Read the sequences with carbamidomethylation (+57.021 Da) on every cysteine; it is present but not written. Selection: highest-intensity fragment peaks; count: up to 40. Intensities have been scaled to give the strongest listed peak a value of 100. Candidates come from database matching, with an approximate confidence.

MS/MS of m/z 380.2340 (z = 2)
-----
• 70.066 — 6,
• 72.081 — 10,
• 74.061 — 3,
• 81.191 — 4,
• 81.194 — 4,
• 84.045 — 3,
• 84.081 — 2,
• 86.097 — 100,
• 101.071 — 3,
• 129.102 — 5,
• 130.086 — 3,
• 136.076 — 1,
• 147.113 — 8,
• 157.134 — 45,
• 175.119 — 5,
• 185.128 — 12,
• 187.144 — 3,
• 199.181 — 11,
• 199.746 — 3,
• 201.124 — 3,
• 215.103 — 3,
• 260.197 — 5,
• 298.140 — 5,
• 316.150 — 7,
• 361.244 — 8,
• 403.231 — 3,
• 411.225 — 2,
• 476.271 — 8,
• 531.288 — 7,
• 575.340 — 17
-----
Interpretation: ALVDTLK
Certainty: 99%
Not ruled out: none
Mods: none
Error: -0.5 ppm
Observed mass: 758.453 Da
What each peak is:
72.081 → immonium V
74.061 → immonium T
84.081 → immonium K-NH3
86.097 → immonium L/I
129.102 → y1-H2O+
130.086 → y1-NH3+
147.113 → y1+
157.134 → a2+
185.128 → b2+
215.103 → VD internal
260.197 → y2+
298.140 → VDT-H2O internal
316.150 → VDT internal
361.244 → y3+
476.271 → y4+
575.340 → y5+

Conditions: The sample was sourced from Homo sapiens. Recorded for this sample: material: neutrophil extracellular trap proteins (nuclease-released); treatment: PMA (phorbol 12-myristate 13-acetate); dose: 50 nM; time: 4 h stimulation; medium: RPMI 1640 with 2% human AB serum. The proteins had been digested by trypsin. Instrument = Q Exactive.